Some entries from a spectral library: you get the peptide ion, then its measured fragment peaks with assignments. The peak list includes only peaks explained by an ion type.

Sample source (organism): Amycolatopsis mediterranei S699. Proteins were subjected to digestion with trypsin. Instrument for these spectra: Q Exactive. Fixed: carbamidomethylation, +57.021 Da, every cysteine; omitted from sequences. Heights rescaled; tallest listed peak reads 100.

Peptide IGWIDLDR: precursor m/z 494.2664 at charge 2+
86.097:100 <Imm-L/I>
159.092:57 <Imm-W>
175.118:18 <y1>
244.107:6 <int(GW)>
400.699:9 <y6-NH3++>
403.228:18 <y3>
518.257:40 <y4>
631.340:51 <y5>
817.420:9 <y6>
874.439:49 <y7>
Est. probability: 0.99

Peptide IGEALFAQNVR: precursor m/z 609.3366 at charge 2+
86.097:100 <Imm-L/I>
101.071:2 <Imm-Q>
102.055:8 <Imm-E>
120.081:18 <Imm-F>
143.118:4 <a2>
157.133:28 <int(AL-CO)>
171.112:28 <b2>
175.118:17 <y1>
185.128:22 <int(AL)>
187.071:8 <int(GE)>
201.086:14 <int(EA)>
258.108:36 <int(GEA)>
261.157:4 <int(LF)>
272.160:10 <a3>
274.187:2 <y2>
300.155:20 <b3>
343.196:9 <a4>
371.192:21 <b4>
388.230:7 <y3>
516.286:16 <y4>
587.325:48 <y5>
734.394:91 <y6>
847.478:42 <y7>
918.514:23 <y8>
1047.552:5 <y9>
1104.574:24 <y10>
Est. probability: 0.99

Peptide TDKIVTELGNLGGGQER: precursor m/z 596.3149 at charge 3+
172.071:4 <int(GN)>
173.091:2 <b3++>
173.128:2 <int(VT-CO)>
175.119:20 <y1>
183.112:3 <int(VT-H2O)>
200.139:3 <int(NL-CO)>
201.123:3 <int(VT)>
228.134:2 <int(NL)>
285.155:4 <int(LGN)>
345.176:3 <b3>
458.259:7 <b4>
489.241:4 <y4>
546.262:31 <y5>
557.327:10 <b5>
586.260:3 <y6-NH3>
592.828:2 <b11++>
603.283:100 <y6>
658.373:3 <b6>
716.367:14 <y7>
787.416:12 <b7>
813.386:4 <y8-NH3>
830.405:3 <y8>
870.403:14 <y9-NH3>
887.430:10 <y9>
900.496:3 <b8>
1071.565:7 <b10>
Est. probability: 0.99